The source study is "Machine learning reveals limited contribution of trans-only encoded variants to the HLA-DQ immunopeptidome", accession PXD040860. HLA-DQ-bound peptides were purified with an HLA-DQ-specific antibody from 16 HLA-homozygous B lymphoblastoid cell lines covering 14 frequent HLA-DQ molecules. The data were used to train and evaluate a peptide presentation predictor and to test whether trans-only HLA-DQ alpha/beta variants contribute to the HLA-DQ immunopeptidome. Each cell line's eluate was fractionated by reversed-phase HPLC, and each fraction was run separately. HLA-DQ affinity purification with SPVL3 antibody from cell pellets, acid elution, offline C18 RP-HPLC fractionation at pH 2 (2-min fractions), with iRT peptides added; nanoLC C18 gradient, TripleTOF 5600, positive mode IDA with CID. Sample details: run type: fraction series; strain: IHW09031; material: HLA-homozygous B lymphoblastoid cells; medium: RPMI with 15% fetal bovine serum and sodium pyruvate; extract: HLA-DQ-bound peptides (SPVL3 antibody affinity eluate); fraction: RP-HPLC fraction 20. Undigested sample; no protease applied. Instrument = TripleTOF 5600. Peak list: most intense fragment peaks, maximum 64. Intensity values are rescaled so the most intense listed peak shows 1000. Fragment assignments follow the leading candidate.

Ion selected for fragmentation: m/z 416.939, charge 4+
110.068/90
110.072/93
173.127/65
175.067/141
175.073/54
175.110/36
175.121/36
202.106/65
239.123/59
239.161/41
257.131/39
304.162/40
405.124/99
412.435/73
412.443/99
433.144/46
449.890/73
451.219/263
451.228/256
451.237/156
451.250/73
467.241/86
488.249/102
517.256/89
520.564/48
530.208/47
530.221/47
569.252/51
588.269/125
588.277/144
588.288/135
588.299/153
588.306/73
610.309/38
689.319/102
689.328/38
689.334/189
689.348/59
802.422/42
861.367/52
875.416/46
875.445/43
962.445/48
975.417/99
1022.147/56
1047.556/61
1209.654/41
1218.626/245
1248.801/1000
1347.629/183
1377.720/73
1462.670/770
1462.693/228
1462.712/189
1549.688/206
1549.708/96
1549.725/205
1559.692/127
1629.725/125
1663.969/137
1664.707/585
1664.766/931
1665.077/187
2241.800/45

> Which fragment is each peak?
{"y_1": 175.121, "y_2": 304.162, "y_3": 451.228, "y_4": 588.288, "y_5": 689.334, "y_6": 802.422, "y_7²⁺": 467.241, "y_9": 1218.626, "y_10": 1347.629, "y_10³⁺": 449.890, "y_11": 1462.670, "y_12": 1549.708, "y_12³⁺": 517.256, "b_9-H2O²⁺": 530.221, "a_2": 175.073, "precursor-H2O⁴⁺": 412.435, "immonium H": 110.072}

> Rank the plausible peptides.
DSDEERMITHFER
How sure: 0.99

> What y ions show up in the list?
y1, y2, y3, y4, y5, y6, y7, y9, y10, y11 and y12.